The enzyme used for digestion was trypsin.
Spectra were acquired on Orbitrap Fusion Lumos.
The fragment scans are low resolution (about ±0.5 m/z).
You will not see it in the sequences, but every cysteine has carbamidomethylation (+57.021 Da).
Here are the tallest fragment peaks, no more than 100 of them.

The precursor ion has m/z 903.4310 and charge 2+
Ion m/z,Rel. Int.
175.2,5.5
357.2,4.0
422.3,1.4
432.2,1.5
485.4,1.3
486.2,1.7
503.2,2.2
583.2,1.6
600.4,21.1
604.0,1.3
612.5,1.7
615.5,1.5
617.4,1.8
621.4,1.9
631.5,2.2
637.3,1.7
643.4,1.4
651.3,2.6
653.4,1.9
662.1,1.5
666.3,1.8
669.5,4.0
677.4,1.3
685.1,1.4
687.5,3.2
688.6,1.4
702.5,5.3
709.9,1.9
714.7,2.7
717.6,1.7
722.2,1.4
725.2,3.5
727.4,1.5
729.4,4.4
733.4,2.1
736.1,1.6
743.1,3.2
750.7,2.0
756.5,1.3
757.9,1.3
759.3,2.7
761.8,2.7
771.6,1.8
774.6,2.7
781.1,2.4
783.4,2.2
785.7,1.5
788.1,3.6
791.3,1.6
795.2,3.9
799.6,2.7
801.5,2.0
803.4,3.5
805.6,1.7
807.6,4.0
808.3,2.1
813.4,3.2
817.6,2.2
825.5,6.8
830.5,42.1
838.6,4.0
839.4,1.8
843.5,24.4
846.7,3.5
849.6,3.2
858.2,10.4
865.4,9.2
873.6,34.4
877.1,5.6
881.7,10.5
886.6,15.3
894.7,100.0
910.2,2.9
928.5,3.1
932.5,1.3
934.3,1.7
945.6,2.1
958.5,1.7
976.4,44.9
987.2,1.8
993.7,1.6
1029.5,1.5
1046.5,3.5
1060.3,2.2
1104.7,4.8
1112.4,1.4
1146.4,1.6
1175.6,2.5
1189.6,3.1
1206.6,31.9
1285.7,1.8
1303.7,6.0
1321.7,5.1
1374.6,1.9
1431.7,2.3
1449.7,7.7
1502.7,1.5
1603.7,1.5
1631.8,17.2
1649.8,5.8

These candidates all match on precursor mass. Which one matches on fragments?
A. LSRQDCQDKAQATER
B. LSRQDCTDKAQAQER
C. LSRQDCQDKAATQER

Answer: B
b and y ions matched: 14 for A, 26 for B and 18 for C.

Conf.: 0.99
Assigned peaks: y1 = 175.2, y4 = 503.2, y5 = 631.5, y6 = 702.5, y7 = 830.5, y8 = 945.6, y9 = 1046.5, y10 = 1206.6, y11 = 1321.7, y12 = 1449.7, y13++ = 803.4, b3 = 357.2, b5 = 600.4, b8 = 976.4, b9 = 1104.7, b10 = 1175.6, b14 = 1631.8, y7-NH3 = 813.4, y8-NH3 = 928.5, y10-NH3 = 1189.6, y12-H2O = 1431.7, b7-H2O = 843.5, parent-H2O++ = 894.7